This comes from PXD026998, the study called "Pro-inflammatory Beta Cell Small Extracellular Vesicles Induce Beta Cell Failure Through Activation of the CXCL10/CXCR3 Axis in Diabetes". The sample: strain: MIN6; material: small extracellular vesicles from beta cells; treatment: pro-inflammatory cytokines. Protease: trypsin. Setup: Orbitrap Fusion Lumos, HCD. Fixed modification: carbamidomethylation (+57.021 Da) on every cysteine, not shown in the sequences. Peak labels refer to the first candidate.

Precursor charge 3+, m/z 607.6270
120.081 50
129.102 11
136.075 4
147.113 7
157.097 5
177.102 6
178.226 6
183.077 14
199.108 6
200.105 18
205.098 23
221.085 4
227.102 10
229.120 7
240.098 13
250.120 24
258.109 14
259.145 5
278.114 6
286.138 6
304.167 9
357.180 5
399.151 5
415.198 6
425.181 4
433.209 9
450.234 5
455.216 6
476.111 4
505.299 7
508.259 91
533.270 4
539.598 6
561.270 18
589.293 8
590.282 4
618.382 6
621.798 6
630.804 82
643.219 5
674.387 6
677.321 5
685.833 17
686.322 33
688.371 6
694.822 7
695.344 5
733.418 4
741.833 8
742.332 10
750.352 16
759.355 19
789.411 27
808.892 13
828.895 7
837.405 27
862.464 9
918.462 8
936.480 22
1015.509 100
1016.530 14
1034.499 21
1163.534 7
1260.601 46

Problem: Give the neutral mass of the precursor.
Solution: 1819.859 Da, i.e. (m/z − 1.00728) × 3.

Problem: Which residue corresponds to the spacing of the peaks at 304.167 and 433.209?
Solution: The residue mass of glutamate (E) is 129.043, which matches the gap of 129.042.

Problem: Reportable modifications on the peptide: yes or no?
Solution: No.

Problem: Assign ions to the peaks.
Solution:
y1 +K: 147.113
y4 +TKE: 505.299
y5 +L: 618.382
y6 +D: 733.418
y7 +E: 862.464
y9 +GD: 1034.499
y10 +E: 1163.534
y11 +P: 1260.601
y11++: 630.804
y12++ +Q: 694.822
y13++ +E: 759.355
y14++ +V: 808.892
y14+++: 539.598
y15++ +G: 837.405
b2 +FG: 205.098
b3 +V: 304.167
b4 +E: 433.209
b5 +Q: 561.270
y1-H2O: 129.102
y11-H2O++: 621.798
y12-H2O++: 685.833
y12-NH3++: 686.322
y13-H2O++: 750.352
y15-NH3++: 828.895
b4-H2O: 415.198
a2: 177.102
a5: 533.270
internal-GV: 157.097
internal-PE-CO: 199.108
internal-PE: 227.102
internal-VE: 229.120
internal-EQ-H2O: 240.098
internal-EQ: 258.109
internal-GVE: 286.138
internal-VEQ: 357.180
internal-PEGD: 399.151
internal-PEGDED: 643.219
imm. F: 120.081

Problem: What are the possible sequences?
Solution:
  FGVEQPEGDEDLTKEK, probability 99%
Likely also present: NYFTVAQNEK [z=2] - b2 278.114, b3 425.181, y5 589.293, y7 789.411, y8 936.480